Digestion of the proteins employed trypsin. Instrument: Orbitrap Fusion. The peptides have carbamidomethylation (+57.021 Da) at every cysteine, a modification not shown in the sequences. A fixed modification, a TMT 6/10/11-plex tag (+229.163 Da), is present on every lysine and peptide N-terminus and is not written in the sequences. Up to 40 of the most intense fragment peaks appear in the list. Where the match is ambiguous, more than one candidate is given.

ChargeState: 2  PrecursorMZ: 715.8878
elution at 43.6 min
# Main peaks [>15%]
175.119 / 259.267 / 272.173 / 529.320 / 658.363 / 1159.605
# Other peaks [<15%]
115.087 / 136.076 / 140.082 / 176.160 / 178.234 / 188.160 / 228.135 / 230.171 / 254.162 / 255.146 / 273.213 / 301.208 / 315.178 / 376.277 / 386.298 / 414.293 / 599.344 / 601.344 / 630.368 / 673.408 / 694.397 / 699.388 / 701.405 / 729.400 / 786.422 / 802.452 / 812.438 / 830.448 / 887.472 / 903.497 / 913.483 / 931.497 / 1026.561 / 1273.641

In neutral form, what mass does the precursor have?
It is 1429.761 Da, since (m/z − 1.00728) × 2 gives that value.

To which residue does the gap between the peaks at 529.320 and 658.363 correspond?
The two peaks differ by 129.043; this matches glutamate (E), residue mass 129.043.

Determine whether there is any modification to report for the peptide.
None to report.

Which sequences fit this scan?
  ALDEATTIDPR | 0.99

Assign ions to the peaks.
175.119 [y1] | 272.173 [y2] | 301.208 [b1] | 414.293 [b2] | 529.320 [b3] | 658.363 [b4] | 729.400 [b5] | 830.448 [b6] | 931.497 [b7] | 1159.605 [b9] | 254.162 [y2-H2O] | 255.146 [y2-NH3] | 812.438 [b6-H2O] | 913.483 [b7-H2O] | 1026.561 [b8-H2O] | 273.213 [a1] | 386.298 [a2] | 630.368 [a4] | 701.405 [a5] | 802.452 [a6] | 903.497 [a7] | 230.171 [cleaved tag]

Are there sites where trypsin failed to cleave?
No.

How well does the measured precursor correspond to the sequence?
The theoretical value, m/z 715.8881, yields a relative error of -0.4 ppm.